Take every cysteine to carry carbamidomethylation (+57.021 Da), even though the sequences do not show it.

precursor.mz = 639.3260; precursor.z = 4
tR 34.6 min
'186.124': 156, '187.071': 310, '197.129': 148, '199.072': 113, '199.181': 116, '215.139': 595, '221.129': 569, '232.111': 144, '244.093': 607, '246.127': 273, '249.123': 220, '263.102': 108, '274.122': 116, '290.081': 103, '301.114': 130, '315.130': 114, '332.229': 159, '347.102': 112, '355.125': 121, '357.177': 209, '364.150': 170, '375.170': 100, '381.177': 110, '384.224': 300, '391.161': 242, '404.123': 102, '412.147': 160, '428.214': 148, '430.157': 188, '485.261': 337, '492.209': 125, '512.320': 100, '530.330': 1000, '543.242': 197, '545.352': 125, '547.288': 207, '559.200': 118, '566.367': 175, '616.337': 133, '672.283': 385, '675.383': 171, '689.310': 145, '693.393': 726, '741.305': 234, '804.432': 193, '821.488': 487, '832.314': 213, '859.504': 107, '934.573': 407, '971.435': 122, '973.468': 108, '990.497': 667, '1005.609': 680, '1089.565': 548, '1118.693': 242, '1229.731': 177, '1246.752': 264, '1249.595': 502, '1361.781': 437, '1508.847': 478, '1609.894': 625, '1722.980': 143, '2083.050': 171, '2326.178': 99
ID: IEDAGGECLTFDQLALKYPTGKK - secure
Modified residues: only the fixed ones
Chemical formula: C113H180N28O37S
Theoretical neutral mass: 2553.2785 Da
Precursor mass error: -1.4 ppm
Cleavages seen: 14 of 22
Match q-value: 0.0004
Order taken from the database: I1-G6, P19-T20, G21-K23
Fragment ions: 186.12 [int. GK]; 187.07 [int. DA]; 215.14 [a2]; 221.13 [int. TF-28]; 244.09 [int. DQ]; 246.13 [int. CL-28]; 249.12 [int. TF]; 263.10 [int. FD]; 274.12 [int. CL]; 290.08 [int. EC]; 301.11 [int. DAGG]; 315.13 [int. AGGE]; 332.23 [y3]; 347.10 [int. GEC]; 357.18 [int. DQL]; 364.15 [int. TFD]; 375.17 [int. CLT]; 384.22 [int. PTGK]; 391.16 [int. FDQ]; 404.12 [int. GGEC]; 428.21 [int. DQLA]; 492.21 [int. TFDQ]; 512.32 [y5-18]; 530.33 [y5]; 543.24 [b6]; 672.28 [b7]; 675.38 [y6-18]; 693.39 [y6]; 821.49 [y7]; 832.31 [b8]; 934.57 [y8]; 1005.61 [y9]; 1118.69 [y10]; 1229.73 [y11-17]; 1246.75 [y11]; 1361.78 [y12]; 1508.85 [y13]; 1609.89 [y14]; 1722.98 [y15]

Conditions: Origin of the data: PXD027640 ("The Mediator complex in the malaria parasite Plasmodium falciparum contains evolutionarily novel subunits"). Sample organism: Plasmodium falciparum 3D7. The study asks whether Plasmodium falciparum has a Mediator complex. It identifies interaction partners of the conserved Mediator subunit PfMed31 by co-immunoprecipitation of HA-tagged PfMed31 from parasites, followed by mass spectrometry. Only one pull-down run is deposited. Recorded for this sample: strain: 3D7; genotype: PfMed31 HA-tagged; treatment: bait: PfMed31-HA. Digestion protease: trypsin. The mass spectrometer was Q Exactive.